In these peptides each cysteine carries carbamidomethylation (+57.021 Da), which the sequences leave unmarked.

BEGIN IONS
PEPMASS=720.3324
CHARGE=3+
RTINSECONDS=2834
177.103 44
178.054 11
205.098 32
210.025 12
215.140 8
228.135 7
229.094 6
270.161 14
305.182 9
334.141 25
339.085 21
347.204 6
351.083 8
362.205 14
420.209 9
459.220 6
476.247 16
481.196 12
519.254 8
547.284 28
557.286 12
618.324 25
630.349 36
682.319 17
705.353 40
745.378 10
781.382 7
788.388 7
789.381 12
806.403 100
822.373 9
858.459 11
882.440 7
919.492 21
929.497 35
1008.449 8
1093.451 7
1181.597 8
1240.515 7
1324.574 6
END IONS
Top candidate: GFELSDNESNFITSAANSQK
Probability: 0.99
Molecular formula: C91H139N25O36; Error: -2.8 ppm; Matched intensity: 58%; Protein's organism: Gibberella zeae; Measured neutral mass: 2157.975 Da
Peak labels: 806.403 -> y8, 177.103 -> a2, 705.353 -> y7, 205.098 -> b2, 547.284 -> y5, 618.324 -> y6, 334.141 -> b3, 919.492 -> y9, 476.247 -> y4, 362.205 -> y3, 789.381 -> y8-NH3, 215.140 -> internal IT, 1240.515 -> b11, 1093.451 -> b10, 788.388 -> y8-H2O, 459.220 -> y4-NH3

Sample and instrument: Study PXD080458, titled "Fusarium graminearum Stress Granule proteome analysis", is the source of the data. Taxonomy: Fusarium graminearum. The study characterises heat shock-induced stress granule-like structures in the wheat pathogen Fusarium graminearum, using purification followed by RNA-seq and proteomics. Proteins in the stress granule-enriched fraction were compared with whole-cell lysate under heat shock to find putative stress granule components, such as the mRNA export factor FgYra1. Conditions of this sample: extract: stress granule-enriched fraction. The enzyme used for digestion was trypsin. Data were collected on Q Exactive.